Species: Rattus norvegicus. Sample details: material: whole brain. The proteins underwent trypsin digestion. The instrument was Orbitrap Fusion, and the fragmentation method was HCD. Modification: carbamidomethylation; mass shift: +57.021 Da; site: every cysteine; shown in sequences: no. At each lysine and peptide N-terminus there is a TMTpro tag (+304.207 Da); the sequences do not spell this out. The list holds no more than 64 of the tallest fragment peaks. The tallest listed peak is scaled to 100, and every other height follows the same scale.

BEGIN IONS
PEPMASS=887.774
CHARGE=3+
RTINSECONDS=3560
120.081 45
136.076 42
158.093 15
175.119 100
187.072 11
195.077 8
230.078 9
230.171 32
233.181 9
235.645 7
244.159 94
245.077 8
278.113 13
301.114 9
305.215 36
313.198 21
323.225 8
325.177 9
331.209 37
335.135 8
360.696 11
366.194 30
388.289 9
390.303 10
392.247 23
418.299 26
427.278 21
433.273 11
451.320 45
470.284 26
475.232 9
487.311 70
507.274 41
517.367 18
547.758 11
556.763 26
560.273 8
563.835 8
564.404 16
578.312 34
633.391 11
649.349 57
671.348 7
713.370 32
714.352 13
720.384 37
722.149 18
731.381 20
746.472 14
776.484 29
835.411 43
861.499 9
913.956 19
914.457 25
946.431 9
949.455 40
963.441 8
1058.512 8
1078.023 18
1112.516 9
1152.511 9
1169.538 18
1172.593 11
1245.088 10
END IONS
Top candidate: SDAAADNYGFLLSSVDEDGVRR (confidence 0.99)
Mods: only the fixed ones; Chemical formula: C107[13C]7H178N30[15N]2O41; Calculated monoisotopic mass: 2660.3003 Da; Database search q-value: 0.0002; Source protein: TIAM Rac1 associated GEF 1 (Tiam1, A0ABK0LCY7); Residues: 869-890; Precursor neutral mass: 2660.300 Da; Residues whose order the peaks leave open: F10-L12, S13-D16, E17-D18, G19-R21
What each peak is:
- immonium F, 120.08
- immonium Y, 136.08
- y_1-17, 158.09
- y_1, 175.12
- internal DA, 187.07
- internal DN, 230.08
- y_4-17^2, 235.65
- y_4^2, 244.16
- internal DE, 245.08
- internal NY, 278.11
- internal ADN, 301.11
- tag ion, 305.22
- internal GVR, 313.20
- internal NYG, 335.14
- y_6^2, 366.19
- b_1, 392.25
- y_4-17, 470.28
- y_4, 487.31
- b_2, 507.27
- y_10^2, 560.27
- b_3, 578.31
- b_4, 649.35
- y_6-18, 713.37
- y_6-17, 714.35
- b_5, 720.38
- y_6, 731.38
- b_6, 835.41
- y_16^2, 913.96
- y_16^2 13C, 914.46
- b_7, 949.46
- y_20^2, 1078.02
- b_8, 1112.52
- b_9-17, 1152.51
- b_9, 1169.54